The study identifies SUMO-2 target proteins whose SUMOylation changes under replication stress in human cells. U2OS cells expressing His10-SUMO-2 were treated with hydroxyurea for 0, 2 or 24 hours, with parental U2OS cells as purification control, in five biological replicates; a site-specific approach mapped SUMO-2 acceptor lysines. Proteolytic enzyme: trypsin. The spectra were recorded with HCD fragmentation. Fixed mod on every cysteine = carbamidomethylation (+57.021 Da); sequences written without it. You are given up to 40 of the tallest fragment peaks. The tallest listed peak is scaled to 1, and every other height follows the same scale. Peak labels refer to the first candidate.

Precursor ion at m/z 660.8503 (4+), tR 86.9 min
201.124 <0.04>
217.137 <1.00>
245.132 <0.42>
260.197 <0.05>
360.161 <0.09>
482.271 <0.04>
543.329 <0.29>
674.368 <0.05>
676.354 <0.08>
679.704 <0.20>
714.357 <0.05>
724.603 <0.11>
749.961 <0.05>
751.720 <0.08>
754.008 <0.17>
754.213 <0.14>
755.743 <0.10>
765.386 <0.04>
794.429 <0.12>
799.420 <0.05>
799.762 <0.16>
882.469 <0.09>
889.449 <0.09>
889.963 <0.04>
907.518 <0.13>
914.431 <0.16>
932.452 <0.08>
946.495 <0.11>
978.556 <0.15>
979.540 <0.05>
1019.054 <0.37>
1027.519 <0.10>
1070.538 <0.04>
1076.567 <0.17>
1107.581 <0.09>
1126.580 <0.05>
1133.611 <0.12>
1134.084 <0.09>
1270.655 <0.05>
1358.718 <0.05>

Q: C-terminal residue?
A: The residue is lysine (K).

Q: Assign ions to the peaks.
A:
217.137: a2
245.132: b2
1019.054: y17²⁺
543.329: y4
679.704: y17³⁺
1076.567: y18²⁺
978.556: y8
907.518: y7
794.429: y6
755.743: y19³⁺
360.161: int(MLD)
1107.581: y9
676.354: y11-H2O²⁺
1270.655: y10
799.420: y20³⁺
260.197: y2
201.124: int(TV)

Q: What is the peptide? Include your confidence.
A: MLMLDPAERITVYEALNHPWLK
ID confidence: 99%

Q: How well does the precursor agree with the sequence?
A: Computed m/z 660.8474, giving +4.4 ppm error.

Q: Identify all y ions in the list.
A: y2, y4, y6, y7, y8, y9, y10, y17, y18, y19 and y20.

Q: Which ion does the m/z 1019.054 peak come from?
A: m/z 1019.054 corresponds to y17²⁺, i.e. the last 17 residues (PAERITVYEALNHPWLK), charge 2+.

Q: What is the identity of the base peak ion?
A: It is a2 at m/z 217.137: the first 2 residues (ML), charge 1+, minus CO.